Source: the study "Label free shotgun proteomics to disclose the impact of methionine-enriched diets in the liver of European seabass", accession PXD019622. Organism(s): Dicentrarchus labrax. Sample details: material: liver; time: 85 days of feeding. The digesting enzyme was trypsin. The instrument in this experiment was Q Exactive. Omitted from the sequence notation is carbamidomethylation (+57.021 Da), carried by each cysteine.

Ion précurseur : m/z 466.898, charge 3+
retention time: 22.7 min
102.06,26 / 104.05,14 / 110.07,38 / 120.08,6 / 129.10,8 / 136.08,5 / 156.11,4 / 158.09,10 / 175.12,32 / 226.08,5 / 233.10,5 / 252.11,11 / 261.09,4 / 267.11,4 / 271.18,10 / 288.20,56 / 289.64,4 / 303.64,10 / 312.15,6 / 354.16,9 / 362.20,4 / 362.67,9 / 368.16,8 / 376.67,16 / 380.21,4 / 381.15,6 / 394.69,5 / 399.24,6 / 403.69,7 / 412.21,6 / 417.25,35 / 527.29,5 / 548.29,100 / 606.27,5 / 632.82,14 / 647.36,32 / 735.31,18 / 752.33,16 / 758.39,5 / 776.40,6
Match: KNHENEVMELR
Estimated probability: 0.99
Calculated mass: 1397.6721 Da
Intensity explained: 85%
Bond coverage: 7 of 10
Measured neutral mass: 1397.672 Da
Order not fixed by the main ion series: K1-H3, E4-N5
Fragment matches: 102.06 -> Imm-E, 104.05 -> Imm-M, 110.07 -> Imm-H, 158.09 -> y1-NH3+, 175.12 -> y1+, 233.10 -> int. ME-CO, 252.11 -> int. NH, 261.09 -> int. ME, 267.11 -> int. HE, 271.18 -> y2-NH3+, 288.20 -> y2+, 303.64 -> b5-NH3++, 312.15 -> b5++, 362.20 -> b3-H2O+, 368.16 -> b6-NH3++, 376.67 -> b6++, 380.21 -> b3+, 381.15 -> int. NHE, 399.24 -> y3-H2O+, 417.25 -> y3+, 548.29 -> y4+, 606.27 -> b5-NH3+, 647.36 -> y5+, 735.31 -> b6-NH3+, 752.33 -> b6+, 758.39 -> y6-H2O+, 776.40 -> y6+